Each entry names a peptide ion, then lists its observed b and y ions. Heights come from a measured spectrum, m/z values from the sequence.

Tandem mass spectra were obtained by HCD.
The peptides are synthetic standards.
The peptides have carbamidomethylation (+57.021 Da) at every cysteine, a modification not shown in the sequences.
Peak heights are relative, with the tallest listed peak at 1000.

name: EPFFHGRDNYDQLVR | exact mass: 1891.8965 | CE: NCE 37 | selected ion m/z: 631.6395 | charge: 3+
m/z RelativeIntensity label
175.119 620 y1
227.103 30 b2
274.187 120 y2
387.271 140 y3
515.330 830 y4
550.749 30 b9++
589.799 80 y9++
618.310 1000 y10++
630.357 310 y5
686.839 950 y11++
689.794 30 b11++
715.320 30 b6
760.374 510 y12++
793.420 100 y6
833.908 460 y13++
882.434 30 y14++
907.463 190 y7
1022.490 120 y8
1100.491 20 b9

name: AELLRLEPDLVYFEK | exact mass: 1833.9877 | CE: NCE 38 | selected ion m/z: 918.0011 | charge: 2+
m/z RelativeIntensity label
147.113 260 y1
201.087 130 b2
276.155 210 y2
314.171 100 b3
423.224 240 y3
427.255 30 b4
519.285 30 b9++
575.827 60 b10++
583.356 100 b5
586.287 180 y4
685.356 20 y5
696.440 30 b6
825.483 300 b7
1010.519 20 y8
1037.563 1000 b9
1150.647 420 b10
1249.715 290 b11
1412.778 100 b12
1559.847 20 b13
1688.889 10 b14

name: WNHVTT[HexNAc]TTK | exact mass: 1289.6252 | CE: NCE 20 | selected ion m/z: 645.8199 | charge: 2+
m/z RelativeIntensity label
147.113 20 y1
301.130 270 b2
438.188 270 b3
495.759 1000 y7++
537.257 310 b4
552.780 120 y8++
638.305 60 b5
653.335 20 y4
754.383 300 y5
853.451 230 y6
942.432 20 b6
990.510 300 y7

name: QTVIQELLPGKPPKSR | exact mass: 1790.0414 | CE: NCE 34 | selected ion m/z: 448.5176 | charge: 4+
m/z RelativeIntensity label
175.119 80 y1
230.114 50 b2
262.151 20 y2
289.512 240 y8+++
292.679 200 y5++
329.182 70 b3
356.727 50 y6++
385.238 60 y7++
390.246 20 y3
433.764 880 y8++
442.266 90 b4
487.299 160 y4
488.296 30 y13+++
490.306 100 y9++
570.325 40 b5
584.352 1000 y5
611.369 20 y11++
675.399 10 y12++
699.367 140 b6
712.446 30 y6
769.468 120 y7
812.451 30 b7
866.521 70 y8

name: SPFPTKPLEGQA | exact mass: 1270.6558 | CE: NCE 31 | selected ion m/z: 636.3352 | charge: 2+
m/z RelativeIntensity label
185.092 500 b2
218.114 30 y2
275.135 40 y3
332.160 300 b3
404.178 10 y4
429.213 30 b4
470.759 180 y9++
499.271 10 b9++
530.261 30 b5
544.293 90 y10++
591.811 30 b11++
592.819 20 y11++
614.314 340 y6
658.356 40 b6
742.409 100 y7
843.457 120 y8
868.493 50 b8
940.510 1000 y9
997.535 100 b9
1054.557 80 b10
1087.578 250 y10

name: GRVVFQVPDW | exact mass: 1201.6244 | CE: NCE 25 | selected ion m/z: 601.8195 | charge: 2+
m/z RelativeIntensity label
205.097 80 y1
320.124 60 y2
344.200 20 b6++
393.735 30 b7++
412.267 30 b4
417.177 820 y3
442.261 20 b8++
516.245 60 y4
559.335 30 b5
687.394 120 b6
786.462 1000 b7
998.542 120 b9